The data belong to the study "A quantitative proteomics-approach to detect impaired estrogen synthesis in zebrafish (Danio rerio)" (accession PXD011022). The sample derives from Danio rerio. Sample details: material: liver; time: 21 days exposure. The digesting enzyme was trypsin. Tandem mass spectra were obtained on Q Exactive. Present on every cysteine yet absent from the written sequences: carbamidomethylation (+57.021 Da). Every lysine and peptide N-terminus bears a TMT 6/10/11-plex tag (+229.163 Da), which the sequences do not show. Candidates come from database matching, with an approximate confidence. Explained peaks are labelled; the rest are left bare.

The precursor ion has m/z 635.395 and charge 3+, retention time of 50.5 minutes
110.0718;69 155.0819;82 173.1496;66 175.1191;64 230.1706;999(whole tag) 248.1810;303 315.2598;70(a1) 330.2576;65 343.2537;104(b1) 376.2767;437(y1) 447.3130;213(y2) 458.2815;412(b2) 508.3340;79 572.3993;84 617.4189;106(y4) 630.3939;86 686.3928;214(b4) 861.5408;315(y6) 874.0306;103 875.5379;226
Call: IDVEKPFAVAK, probability 0.99
Mods: only the fixed ones | Molecular formula: C81[13C]12H153N16[15N]3O22 | Monoisotopic mass: 1903.1751 Da | Matched intensity: 70% | Cleavages seen: 7 of 10 | Protein match: Peptidyl-prolyl cis-trans isomerase (ppib, Q6PBW4) | Location: 205-215 | Neutral mass: 1903.163 Da